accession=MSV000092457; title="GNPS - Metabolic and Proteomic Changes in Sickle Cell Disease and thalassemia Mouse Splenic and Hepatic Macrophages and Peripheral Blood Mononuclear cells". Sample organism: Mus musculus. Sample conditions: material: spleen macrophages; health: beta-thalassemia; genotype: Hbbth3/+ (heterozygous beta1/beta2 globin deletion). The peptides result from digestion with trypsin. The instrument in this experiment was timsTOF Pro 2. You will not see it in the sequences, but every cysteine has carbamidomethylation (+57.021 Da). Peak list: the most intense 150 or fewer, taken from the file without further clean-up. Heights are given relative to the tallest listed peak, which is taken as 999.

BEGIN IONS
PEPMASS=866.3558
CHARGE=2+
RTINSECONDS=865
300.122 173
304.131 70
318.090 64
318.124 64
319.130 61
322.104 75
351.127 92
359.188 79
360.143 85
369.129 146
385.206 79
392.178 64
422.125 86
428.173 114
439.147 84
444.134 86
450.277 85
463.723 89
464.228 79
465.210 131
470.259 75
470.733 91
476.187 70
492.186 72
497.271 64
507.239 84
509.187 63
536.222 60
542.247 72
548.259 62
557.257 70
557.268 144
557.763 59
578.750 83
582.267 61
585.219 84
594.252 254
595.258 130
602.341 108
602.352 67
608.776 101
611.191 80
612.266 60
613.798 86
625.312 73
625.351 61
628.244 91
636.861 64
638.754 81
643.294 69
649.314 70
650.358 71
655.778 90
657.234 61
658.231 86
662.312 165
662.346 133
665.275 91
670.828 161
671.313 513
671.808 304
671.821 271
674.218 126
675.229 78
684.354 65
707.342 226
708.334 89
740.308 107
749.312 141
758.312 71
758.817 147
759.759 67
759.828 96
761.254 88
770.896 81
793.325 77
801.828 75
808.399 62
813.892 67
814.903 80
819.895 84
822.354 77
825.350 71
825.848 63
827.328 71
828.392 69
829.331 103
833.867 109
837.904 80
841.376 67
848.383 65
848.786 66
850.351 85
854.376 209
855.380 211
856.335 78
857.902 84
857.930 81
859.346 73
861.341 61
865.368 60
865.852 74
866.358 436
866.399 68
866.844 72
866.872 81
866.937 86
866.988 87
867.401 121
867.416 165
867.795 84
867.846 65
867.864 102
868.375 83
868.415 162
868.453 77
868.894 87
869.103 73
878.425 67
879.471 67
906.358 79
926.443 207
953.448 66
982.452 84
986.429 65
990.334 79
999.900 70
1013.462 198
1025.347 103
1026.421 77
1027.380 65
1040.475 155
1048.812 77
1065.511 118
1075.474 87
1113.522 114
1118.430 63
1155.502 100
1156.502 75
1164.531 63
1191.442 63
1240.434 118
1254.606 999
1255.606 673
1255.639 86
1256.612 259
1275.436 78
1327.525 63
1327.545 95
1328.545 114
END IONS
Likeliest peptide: ESTSGDDSVM[+15.9949]IECSAK
Match confidence: high
Modifications: oxidation on M10; Calculated mass: 1730.6975 Da; Mass error: -0.3 ppm; Bond coverage: 11 of 15; Protein match: Heat shock 70 kDa protein 14 (Hspa14, Q99M31); Position in protein: 382-397; Taxon: Mus musculus; Order taken from the database: G5-D6, C13-K16
Fragment assignments: 300.122 -> b3-H2O+, 318.124 -> b3+, 465.210 -> y4+, 594.252 -> y5+, 595.258 -> y5+ isotope, 655.778 -> y12-NH3++, 674.218 -> b7-H2O+, 707.342 -> y6+, 749.312 -> y14-H2O++, 758.312 -> y14++, 761.254 -> b8-H2O+, 793.325 -> y15-NH3++, 801.828 -> y15++, 854.376 -> y7+, 855.380 -> y7+ isotope, 866.358 -> prec++, 953.448 -> y8+, 1040.475 -> y9+, 1155.502 -> y10+, 1156.502 -> y10+ isotope, 1327.545 -> y12+, 1328.545 -> y12+ isotope